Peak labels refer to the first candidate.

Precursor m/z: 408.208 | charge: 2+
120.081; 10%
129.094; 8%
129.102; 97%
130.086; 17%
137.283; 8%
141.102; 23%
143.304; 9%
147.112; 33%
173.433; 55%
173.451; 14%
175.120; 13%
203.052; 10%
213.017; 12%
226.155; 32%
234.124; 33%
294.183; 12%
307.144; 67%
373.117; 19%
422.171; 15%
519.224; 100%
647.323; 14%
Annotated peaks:
y4 519.224
y1-H2O 129.102
y2 307.144
y1 147.112
int(PK) 226.155
a2 141.102
int(PDC[Carbamidomethyl]) 373.117
y1-NH3 130.086
y3 422.171
y5 647.323
First choice: APKPDC[Carbamidomethyl]K, firm
Modifications: carbamidomethylation on C6 | Intensity explained: 69% | Backbone bonds with an ion: 5 of 6 | From protein: RAB6-interacting golgin (Gorab, Q8BRM2) | Organism: Mus musculus | Measured neutral mass: 814.401 Da | Residues the ladder does not order: A1-P2

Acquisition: The material is from Mus musculus. Conditions of this sample: material: testis lysate; treatment: SLX/SLXL1 antibody immunoprecipitation. Digestion protease: trypsin. Fragment ions were generated by HCD.